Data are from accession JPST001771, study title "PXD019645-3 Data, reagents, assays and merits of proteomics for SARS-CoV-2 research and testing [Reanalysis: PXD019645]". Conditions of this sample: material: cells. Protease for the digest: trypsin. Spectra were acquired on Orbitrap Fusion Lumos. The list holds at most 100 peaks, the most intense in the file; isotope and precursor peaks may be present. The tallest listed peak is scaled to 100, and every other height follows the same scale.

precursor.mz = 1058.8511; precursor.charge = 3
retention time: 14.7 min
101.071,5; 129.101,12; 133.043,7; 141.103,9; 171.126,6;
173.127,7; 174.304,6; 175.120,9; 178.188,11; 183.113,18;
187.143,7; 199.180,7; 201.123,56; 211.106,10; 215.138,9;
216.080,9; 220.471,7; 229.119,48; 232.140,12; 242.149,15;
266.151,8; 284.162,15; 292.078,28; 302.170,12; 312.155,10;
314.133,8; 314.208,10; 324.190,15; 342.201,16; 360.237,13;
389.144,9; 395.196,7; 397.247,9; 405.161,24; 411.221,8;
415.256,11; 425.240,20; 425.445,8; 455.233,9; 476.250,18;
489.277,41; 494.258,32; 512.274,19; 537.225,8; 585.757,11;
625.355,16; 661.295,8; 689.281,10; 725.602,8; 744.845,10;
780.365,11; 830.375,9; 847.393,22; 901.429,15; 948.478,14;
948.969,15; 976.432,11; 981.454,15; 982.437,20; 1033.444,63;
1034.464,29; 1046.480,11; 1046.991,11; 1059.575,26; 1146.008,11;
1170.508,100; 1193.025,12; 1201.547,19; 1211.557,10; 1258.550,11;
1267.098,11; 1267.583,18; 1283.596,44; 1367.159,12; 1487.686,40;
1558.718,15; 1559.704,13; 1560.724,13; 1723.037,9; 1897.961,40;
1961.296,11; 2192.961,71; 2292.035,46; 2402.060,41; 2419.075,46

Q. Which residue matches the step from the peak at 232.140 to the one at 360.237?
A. Gap of 128.097 observed, consistent with residue mass 128.095 for lysine (K).

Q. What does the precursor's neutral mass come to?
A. By the relation M = (m/z − 1.00728) × 3, M is 3173.531 Da.

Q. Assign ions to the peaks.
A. y1 175.120, y2 232.140, y3 360.237, y4 489.277, y7 847.393, y8 976.432, y9 1033.444, y10 1170.508, y10²⁺ 585.757, y11 1283.596, y13 1487.686, y14 1558.718, y17²⁺ 901.429, y18²⁺ 981.454, y21²⁺ 1146.008, y22 2419.075, b2 229.119, b3 342.201, y7-NH3 830.375, y22-NH3 2402.060, y22-NH3²⁺ 1201.547, b2-H2O 211.106, b3-H2O 324.190, b4-H2O 425.240, b5-H2O 512.274, b6-H2O 625.355, a2 201.123, a3 314.208, int. LT-CO 187.143, int. LT 215.138, int. LQ 242.149, int. LTS-H2O 284.162, int. LTS 302.170, int. LTSL 415.256, Imm-Q 101.071, Imm-C(cam) 133.043

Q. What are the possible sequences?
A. EVLTSLLQVTEC[+57.0215]GSVAGFLHGENEDEKGR
Assignment confidence: 0.99

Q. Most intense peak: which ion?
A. m/z 1170.508 corresponds to y10, i.e. the last 10 residues (HGENEDEKGR), charge 1+.